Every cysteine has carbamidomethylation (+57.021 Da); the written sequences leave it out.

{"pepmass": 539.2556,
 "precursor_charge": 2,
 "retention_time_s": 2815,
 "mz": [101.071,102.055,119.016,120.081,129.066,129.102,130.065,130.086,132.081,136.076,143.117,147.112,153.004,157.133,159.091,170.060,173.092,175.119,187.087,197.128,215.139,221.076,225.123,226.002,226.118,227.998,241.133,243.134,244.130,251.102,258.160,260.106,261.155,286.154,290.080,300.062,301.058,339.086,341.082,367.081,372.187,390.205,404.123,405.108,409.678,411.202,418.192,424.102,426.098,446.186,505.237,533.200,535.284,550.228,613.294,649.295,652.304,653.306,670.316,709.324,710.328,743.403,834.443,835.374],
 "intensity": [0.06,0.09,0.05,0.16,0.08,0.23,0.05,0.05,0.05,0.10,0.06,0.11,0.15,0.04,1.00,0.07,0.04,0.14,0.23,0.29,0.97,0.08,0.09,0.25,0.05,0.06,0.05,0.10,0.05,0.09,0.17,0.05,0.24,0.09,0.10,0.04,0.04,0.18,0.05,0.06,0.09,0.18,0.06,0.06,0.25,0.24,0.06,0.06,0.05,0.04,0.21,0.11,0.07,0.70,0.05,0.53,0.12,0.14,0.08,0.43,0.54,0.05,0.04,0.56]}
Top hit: EIWVCENK
Estimated probability: 0.99
Chemical formula: C47H72N12O15S
Calculated monoisotopic mass: 1076.4961 Da
Error: +0.5 ppm
Cleavages seen: 5 of 7
Neutral mass: 1076.497 Da
What each peak is: 147.112 y1, 261.155 y2, 550.228 y4, 649.295 y5, 835.374 y6, 418.192 y6^2+, 243.134 b2, 129.102 y1-H2O, 130.086 y1-NH3, 244.130 y2-NH3, 372.187 y3-H2O, 533.200 y4-NH3, 409.678 y6-NH3^2+, 225.123 b2-H2O, 411.202 b3-H2O, 102.055 a1, 215.139 a2, 258.160 internal WV-CO, 260.106 internal VC, 286.154 internal WV, 290.080 internal CE, 404.123 internal CEN, 446.186 internal WVC, 159.091 immonium W

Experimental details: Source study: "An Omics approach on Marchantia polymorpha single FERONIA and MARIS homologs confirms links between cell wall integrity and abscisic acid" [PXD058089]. The sample derives from Marchantia polymorpha. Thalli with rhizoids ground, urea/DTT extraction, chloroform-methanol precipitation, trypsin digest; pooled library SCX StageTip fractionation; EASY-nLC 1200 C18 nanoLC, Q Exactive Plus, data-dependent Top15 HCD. Protease: trypsin. Data were collected with HCD fragmentation on Q Exactive Plus.